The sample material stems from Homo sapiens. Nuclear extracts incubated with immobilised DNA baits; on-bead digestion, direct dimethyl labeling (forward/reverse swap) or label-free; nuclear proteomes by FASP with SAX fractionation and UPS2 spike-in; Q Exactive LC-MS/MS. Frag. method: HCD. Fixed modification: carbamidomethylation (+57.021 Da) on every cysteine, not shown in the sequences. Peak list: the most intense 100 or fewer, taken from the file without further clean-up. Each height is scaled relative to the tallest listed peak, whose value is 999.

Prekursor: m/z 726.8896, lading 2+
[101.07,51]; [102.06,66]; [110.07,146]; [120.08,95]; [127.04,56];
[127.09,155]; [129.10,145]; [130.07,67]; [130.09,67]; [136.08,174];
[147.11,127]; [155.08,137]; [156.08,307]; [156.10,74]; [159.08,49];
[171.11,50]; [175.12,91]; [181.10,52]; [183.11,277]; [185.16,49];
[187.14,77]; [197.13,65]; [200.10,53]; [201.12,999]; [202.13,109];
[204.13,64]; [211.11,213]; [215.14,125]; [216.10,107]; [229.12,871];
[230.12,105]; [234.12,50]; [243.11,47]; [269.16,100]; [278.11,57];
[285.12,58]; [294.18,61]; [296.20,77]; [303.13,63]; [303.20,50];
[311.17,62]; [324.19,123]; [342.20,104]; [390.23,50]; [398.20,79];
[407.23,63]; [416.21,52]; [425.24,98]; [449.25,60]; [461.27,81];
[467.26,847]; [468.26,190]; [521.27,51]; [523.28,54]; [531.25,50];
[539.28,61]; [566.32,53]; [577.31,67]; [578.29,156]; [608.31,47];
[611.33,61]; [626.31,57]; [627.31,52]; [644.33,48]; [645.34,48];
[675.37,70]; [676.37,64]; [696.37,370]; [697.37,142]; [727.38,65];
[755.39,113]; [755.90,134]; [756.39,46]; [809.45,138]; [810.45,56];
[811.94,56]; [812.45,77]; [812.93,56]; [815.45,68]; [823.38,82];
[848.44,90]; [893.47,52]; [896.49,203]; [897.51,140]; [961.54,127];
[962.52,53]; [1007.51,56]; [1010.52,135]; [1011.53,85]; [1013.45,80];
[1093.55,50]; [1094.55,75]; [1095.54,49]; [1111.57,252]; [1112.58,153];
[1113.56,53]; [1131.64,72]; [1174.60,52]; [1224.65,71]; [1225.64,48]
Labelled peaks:
m/z 156.08: y1 +H
m/z 269.16: y2 +L
m/z 467.26: y4 +PT
m/z 696.37: y6 +TQ
m/z 809.45: y7 +I
m/z 896.49: y8 +S
m/z 1010.52: y9 +N
m/z 1111.57: y10 +T
m/z 1224.65: y11 +I
m/z 229.12: b2 +EV
m/z 342.20: b3 +I
m/z 644.33: b6 +TNS
m/z 449.25: y4-H2O
m/z 577.31: y5-H2O
m/z 578.29: y5-NH3
m/z 1093.55: y10-H2O
m/z 1094.55: y10-NH3
m/z 211.11: b2-H2O
m/z 324.19: b3-H2O
m/z 425.24: b4-H2O
m/z 539.28: b5-H2O
m/z 626.31: b6-H2O
m/z 102.06: a1
m/z 201.12: a2
m/z 187.14: int IT-CO
m/z 197.13: int IT-H2O
m/z 215.14: int IT
m/z 216.10: int TN
m/z 285.12: int TNS-H2O
m/z 303.13: int TNS
m/z 416.21: int ITNS
m/z 101.07: Imm-Q
m/z 110.07: Imm-H
m/z 202.13: a2 M+1
m/z 230.12: b2 M+1
m/z 468.26: y4 M+1
m/z 697.37: y6 M+1
m/z 810.45: y7 M+1
m/z 1011.53: y9 M+1
m/z 1112.58: y10 M+1
Matches: {"EVITNSITQPTLH": 0.99}
Molecular formula: C63H105N17O22 | Monoisotopic mass: 1451.7620 Da | Mass error: +1.8 ppm | Share of listed intensity explained: 61% | Bond coverage: 9 of 12 | From protein: Regulator of G-protein signaling 18 (RGS18, Q9NS28) | Protein positions: 159-171 | Taxon: Homo sapiens | Stretches of unproven order: E1-V2, T8-Q9, P10-T11